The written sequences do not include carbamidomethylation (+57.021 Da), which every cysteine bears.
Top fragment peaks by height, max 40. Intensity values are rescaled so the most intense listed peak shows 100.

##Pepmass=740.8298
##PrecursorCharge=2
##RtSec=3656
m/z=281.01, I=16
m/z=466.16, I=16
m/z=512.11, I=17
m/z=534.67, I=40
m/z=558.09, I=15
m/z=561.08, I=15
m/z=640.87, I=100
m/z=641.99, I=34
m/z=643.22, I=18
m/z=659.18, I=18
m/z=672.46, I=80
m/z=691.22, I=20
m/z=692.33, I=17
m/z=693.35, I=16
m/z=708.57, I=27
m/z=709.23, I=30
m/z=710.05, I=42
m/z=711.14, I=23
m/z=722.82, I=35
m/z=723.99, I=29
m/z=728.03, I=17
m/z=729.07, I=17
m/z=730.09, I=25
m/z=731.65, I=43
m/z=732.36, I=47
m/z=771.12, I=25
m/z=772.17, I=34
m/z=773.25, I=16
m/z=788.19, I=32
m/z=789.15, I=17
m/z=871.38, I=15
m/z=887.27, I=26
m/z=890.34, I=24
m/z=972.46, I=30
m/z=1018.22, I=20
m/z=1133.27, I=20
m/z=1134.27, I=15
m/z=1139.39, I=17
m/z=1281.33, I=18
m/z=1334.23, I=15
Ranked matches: unassigned
Neutral mass: 1479.645 Da

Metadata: The peptides result from digestion with trypsin. Tandem mass spectra were obtained by CID. The fragment scans are low resolution (about ±0.5 m/z).